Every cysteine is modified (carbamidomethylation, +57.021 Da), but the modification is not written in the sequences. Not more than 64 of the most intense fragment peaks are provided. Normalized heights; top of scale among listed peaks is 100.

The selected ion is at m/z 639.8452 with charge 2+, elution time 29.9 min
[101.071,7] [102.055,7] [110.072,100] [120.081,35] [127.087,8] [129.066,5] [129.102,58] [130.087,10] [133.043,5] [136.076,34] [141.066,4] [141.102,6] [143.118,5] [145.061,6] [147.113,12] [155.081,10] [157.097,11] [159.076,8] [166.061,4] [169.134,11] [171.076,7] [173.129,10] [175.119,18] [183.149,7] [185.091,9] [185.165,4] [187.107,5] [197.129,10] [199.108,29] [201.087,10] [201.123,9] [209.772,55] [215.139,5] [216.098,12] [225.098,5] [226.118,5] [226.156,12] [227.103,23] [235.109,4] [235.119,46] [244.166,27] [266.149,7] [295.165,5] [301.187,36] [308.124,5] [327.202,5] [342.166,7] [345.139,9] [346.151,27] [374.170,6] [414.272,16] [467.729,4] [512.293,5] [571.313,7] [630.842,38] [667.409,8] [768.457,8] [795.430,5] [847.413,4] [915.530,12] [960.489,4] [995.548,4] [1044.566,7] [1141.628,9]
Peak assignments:
| m/z | ion |
|---|---|
| 102.055 | E immonium |
| 110.072 | H immonium |
| 120.081 | F immonium |
| 127.087 | internal-GP-CO |
| 129.102 | y1-H2O |
| 130.087 | y1-NH3 |
| 141.066 | internal-TG-H2O |
| 147.113 | y1 |
| 155.081 | internal-GP |
| 159.076 | internal-TG |
| 169.134 | internal-PV-CO |
| 197.129 | internal-PV |
| 199.108 | internal-PE-CO |
| 226.156 | y2-H2O |
| 227.103 | internal-PE |
| 235.119 | b2 |
| 244.166 | y2 |
| 301.187 | y3 |
| 346.151 | b3-H2O |
| 374.170 | internal-PEF |
| 414.272 | y4 |
| 571.313 | y11 2+ |
| 630.842 | parent-H2O 2+ |
| 667.409 | y7 |
| 768.457 | y8 |
| 847.413 | b8-H2O |
| 915.530 | y9 |
| 960.489 | b9-H2O |
| 1044.566 | y10 |
| 1141.628 | y11 |
Candidate peptides:
1. HPEFTGPVLGPK, probability 99%
Mods: none; Formula: C60H91N15O16; Theoretical neutral mass: 1277.6768 Da; Error: -0.8 ppm; Explained intensity: 66%

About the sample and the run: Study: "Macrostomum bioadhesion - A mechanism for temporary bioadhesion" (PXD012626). Sample origin: Macrostomum lignano. Proteins were subjected to digestion with trypsin. The instrument was Q Exactive, and the fragmentation method was HCD.